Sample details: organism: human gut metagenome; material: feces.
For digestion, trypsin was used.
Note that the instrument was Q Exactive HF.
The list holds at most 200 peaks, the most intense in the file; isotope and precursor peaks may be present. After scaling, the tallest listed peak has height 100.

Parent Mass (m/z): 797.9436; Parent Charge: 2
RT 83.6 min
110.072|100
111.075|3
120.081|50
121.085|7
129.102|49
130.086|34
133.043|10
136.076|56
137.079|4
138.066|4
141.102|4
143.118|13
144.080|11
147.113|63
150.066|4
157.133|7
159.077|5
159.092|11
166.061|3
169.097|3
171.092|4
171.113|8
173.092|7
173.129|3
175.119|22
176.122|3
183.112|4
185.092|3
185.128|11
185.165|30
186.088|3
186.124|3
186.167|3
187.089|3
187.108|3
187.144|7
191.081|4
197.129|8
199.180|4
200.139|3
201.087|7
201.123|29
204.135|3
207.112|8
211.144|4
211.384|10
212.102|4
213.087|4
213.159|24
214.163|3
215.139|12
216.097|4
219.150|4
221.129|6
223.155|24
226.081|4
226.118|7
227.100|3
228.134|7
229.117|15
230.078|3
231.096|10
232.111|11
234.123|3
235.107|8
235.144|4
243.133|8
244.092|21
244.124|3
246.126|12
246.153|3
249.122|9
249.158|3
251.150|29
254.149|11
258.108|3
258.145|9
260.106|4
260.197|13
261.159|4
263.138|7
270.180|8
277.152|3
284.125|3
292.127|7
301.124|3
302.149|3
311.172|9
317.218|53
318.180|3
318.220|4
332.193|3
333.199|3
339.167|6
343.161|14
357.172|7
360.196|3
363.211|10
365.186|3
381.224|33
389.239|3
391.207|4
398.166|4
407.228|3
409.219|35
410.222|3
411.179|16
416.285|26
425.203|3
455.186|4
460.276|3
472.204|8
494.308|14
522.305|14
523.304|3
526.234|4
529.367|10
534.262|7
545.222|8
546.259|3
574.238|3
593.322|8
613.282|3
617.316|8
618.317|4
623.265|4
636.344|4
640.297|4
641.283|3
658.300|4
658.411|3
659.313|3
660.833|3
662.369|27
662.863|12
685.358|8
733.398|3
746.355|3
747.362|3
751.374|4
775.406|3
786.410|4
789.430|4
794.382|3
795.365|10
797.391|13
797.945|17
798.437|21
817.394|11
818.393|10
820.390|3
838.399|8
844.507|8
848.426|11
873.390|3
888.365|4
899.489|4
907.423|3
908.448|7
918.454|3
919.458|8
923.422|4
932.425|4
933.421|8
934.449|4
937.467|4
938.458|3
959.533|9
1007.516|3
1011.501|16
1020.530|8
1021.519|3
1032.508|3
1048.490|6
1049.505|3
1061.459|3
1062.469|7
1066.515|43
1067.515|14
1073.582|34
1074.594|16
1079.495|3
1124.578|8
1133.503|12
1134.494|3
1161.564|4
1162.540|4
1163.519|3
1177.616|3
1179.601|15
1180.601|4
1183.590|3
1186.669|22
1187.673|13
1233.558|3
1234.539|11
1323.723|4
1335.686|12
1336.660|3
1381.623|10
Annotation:
147.11 y_1
260.20 y_2
317.22 y_3
416.29 y_4
529.37 y_5
658.41 y_6
844.51 y_8
959.53 y_9
1073.58 y_10
1186.67 y_11
1323.72 y_12
662.37 y_12^2
159.08 b_2
409.22 b_4
522.31 b_5
636.34 b_6
751.37 b_7
838.40 b_8
937.47 b_9
1066.52 b_10
1179.60 b_11
1335.69 b_13
129.10 y_1-H2O
130.09 y_1-NH3
254.15 b_3-H2O
391.21 b_4-H2O
820.39 b_8-H2O
919.46 b_9-H2O
1048.49 b_10-H2O
381.22 a_4
494.31 a_5
789.43 precursor-NH3^2
797.95 precursor^2
270.18 int(IVG)
343.16 int(LND)
110.07 Imm-H
111.08 Imm-H M+1
318.22 y_3 M+1
410.22 b_4 M+1
523.30 b_5 M+1
1067.52 b_10 M+1
1074.59 y_10 M+1
1180.60 b_11 M+1
1187.67 y_11 M+1
Best hit: GTLHLNDSVEIVGIK, 0.99
Mods: none
Monoisotopic mass: 1593.8726 Da
Mass error: +0.0 ppm
Explained intensity: 41%
Bond coverage: 13 of 14
Neutral mass: 1593.873 Da
Order not shown by the fragments: G1-T2